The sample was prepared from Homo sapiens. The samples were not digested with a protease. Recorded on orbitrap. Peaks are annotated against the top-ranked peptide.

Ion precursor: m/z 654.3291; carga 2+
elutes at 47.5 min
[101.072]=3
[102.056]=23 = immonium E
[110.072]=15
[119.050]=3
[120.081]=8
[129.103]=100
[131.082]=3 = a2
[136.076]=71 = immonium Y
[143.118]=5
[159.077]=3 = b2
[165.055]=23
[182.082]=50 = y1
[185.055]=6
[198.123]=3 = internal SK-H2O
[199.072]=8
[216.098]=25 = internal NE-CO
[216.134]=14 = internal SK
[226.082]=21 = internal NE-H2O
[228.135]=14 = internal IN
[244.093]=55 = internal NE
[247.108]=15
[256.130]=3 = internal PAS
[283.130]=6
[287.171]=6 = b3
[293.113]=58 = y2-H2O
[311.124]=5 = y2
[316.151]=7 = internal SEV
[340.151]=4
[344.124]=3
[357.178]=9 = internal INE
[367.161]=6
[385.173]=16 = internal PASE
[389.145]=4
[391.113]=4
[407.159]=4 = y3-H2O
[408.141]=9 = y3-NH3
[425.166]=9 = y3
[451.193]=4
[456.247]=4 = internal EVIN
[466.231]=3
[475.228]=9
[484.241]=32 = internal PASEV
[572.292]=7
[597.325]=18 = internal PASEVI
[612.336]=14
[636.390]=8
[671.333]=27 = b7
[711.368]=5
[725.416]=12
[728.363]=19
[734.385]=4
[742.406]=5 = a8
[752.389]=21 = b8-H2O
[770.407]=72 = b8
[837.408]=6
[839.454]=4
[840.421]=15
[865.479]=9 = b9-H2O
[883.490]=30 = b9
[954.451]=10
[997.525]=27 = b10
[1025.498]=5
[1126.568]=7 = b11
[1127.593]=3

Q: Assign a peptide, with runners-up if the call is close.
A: {"ASKPASEVINEY": "secure"}

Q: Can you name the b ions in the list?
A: b2, b3, b7, b8, b9, b10 and b11.